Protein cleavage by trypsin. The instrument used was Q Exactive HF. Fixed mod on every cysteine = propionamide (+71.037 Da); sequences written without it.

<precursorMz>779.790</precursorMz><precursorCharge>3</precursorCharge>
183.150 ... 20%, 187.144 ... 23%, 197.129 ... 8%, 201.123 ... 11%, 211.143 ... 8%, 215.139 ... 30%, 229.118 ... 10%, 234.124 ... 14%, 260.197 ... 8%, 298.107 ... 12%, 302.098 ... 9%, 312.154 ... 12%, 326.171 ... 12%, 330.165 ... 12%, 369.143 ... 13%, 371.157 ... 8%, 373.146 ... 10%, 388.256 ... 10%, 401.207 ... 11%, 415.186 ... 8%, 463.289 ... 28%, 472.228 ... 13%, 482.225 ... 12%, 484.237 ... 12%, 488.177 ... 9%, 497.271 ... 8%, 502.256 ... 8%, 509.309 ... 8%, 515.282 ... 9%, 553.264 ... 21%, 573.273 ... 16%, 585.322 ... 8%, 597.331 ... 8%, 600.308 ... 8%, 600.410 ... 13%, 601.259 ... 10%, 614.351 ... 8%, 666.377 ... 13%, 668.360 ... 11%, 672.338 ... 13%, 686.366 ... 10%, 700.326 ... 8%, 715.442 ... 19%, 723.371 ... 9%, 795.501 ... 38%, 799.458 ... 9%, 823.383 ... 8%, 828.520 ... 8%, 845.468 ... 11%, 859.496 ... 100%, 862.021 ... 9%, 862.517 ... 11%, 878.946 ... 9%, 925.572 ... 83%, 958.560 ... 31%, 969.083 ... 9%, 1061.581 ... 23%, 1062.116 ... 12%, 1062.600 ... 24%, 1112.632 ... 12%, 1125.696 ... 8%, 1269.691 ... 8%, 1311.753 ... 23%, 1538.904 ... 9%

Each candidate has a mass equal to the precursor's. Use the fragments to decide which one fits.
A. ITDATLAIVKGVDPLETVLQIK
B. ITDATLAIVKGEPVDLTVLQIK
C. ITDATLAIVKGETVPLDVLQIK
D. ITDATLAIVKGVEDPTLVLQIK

The answer is C. Totals of matched b and y ions: 15 for A, 16 for B, 20 for C and 15 for D.

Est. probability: 0.99
Annotation: 183.150 int. PL-CO; 187.144 a2; 197.129 b2-H2O; 201.123 int. TV; 211.143 int. PL; 215.139 b2; 229.118 int. LD; 260.197 y2; 312.154 b3-H2O; 326.171 int. PLD; 330.165 b3; 388.256 y3; 401.207 b4; 463.289 y8++; 484.237 b5-H2O; 502.256 b5; 597.331 b6-H2O; 600.410 y5; 668.360 b7-H2O; 686.366 b7; 715.442 y6; 799.458 b8; 828.520 y7; 862.021 y16++; 862.517 y16++ isotope; 925.572 y8; 969.083 y18++; 1062.116 y20++; 1112.632 y21++; 1125.696 y10; 1311.753 y12; 1538.904 y14